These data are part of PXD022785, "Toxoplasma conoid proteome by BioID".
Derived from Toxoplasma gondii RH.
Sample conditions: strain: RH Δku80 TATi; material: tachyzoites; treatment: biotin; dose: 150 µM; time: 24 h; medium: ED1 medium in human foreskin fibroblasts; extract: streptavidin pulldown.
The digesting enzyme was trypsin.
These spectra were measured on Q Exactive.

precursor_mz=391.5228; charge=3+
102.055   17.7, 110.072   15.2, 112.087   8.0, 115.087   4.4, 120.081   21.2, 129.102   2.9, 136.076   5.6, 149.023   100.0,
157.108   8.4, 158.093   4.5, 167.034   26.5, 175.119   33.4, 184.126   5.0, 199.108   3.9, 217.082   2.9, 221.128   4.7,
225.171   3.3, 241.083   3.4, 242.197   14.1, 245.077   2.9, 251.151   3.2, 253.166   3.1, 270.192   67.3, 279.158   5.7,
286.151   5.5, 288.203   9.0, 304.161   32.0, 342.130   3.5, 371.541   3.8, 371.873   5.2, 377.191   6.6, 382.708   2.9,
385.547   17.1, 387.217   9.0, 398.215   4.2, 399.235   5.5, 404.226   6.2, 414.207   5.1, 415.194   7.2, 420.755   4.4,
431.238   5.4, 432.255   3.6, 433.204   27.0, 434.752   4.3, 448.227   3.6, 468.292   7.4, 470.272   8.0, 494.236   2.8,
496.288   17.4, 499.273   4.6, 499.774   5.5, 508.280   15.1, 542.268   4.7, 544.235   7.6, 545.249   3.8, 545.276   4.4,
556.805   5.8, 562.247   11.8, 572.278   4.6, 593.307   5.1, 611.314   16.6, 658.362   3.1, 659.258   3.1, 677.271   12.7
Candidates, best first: {"RLPEDEEER": "99%"}
PTMs: none; Precursor error: -0.3 ppm; Intensity explained: 48%; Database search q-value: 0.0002; Observed mass: 1171.547 Da; Residues the ladder does not order: R1-L2
Interpreted peaks: {"Imm-E": 102.06, "Imm-R-NH3": 112.09, "y1-H2O": 157.11, "y1-NH3": 158.09, "y1": 175.12, "b3²⁺": 184.13, "int(ED-CO)": 217.08, "a2": 242.20, "int(ED)": 245.08, "b2-NH3": 253.17, "b2": 270.19, "y2-H2O": 286.15, "y2": 304.16, "int(PED)": 342.13, "y3-H2O": 415.19, "y3": 433.20, "a4": 468.29, "b4": 496.29, "y4-H2O": 544.24, "y4": 562.25, "b5-H2O": 593.31, "b5": 611.31, "y5-H2O": 659.26, "y5": 677.27}